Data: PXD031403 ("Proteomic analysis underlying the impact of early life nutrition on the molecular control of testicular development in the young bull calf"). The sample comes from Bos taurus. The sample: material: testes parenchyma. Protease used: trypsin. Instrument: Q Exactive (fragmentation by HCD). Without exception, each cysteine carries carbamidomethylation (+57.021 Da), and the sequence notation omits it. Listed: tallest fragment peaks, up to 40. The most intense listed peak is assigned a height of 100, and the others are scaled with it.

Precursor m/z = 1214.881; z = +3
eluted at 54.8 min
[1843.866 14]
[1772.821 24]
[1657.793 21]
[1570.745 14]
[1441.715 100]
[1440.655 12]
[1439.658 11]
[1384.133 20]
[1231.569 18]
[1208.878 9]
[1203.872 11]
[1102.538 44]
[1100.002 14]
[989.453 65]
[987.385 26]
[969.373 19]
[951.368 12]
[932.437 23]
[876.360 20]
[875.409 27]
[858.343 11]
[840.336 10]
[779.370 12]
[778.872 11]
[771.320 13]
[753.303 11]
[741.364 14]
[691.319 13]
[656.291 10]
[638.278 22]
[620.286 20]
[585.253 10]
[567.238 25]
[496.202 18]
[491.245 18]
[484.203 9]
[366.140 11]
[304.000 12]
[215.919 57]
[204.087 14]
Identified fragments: y6+ 741.364; y15++ 778.872; y26++ 1384.133; b8+ 876.360; y27-H2O++ 1439.658; b8-H2O+ 858.343; b12-H2O++ 656.291; prec-H2O+++ 1208.878; y15++ iso1 779.370
Sequences that fit:
- GESTEDKEPEQVQNSEEGLGGGSSEDLLHNDTVR | 0.60
- anything else | 0.40
Neutral mass: 3641.621 Da